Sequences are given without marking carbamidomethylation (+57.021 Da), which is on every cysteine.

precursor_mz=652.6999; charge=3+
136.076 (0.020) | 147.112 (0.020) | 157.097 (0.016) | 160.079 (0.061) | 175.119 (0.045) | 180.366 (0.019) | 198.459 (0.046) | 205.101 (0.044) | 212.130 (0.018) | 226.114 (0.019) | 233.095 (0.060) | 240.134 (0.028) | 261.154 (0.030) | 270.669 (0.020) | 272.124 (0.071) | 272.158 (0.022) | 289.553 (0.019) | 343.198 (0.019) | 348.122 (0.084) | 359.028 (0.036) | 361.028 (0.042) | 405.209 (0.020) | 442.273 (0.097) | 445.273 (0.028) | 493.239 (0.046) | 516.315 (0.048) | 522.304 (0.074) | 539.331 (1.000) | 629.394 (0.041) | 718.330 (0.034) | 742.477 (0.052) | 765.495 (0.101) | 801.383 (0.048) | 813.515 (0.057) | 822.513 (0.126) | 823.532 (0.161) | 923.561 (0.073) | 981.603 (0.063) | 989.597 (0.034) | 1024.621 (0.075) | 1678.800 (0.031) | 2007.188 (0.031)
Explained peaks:
y1	175.119
y4	442.273
y5	539.331
y7	765.495
y8	822.513
y9	923.561
y10	1024.621
b2	233.095
b3	348.122
b7	718.330
y5-17	522.304
b8-18	801.383
a2	205.101
int(GIT)	272.158
Best hit: MTDLSGITITTGILPPAVR, 99%
Mods: none
Formula: C86H150N22O27S
Calculated monoisotopic mass: 1955.0761 Da
Error: +0.9 ppm
Intensity explained: 63%
Backbone bonds with an ion: 10 of 18
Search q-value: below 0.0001
Protein match: Chitin biosynthesis protein CHS5 (SMACR_05204, A0A8S8ZQU9)
Protein positions: 165-183
Species: Sordaria macrospora
Neutral mass: 1955.078 Da
Residues whose order the peaks leave open: M1-T2, L4-I7, T8-I9, P16-V18

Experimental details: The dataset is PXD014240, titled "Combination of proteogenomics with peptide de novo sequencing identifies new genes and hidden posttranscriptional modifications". The sample was obtained from Sordaria macrospora. Sample details: strain: R19027 (wild type); genotype: wild type; genome: PRJNA391581; material: mycelium; time: 7 days; medium: BMM liquid medium; method: trypsin digestion, pH 8. Proteolysis was carried out with trypsin.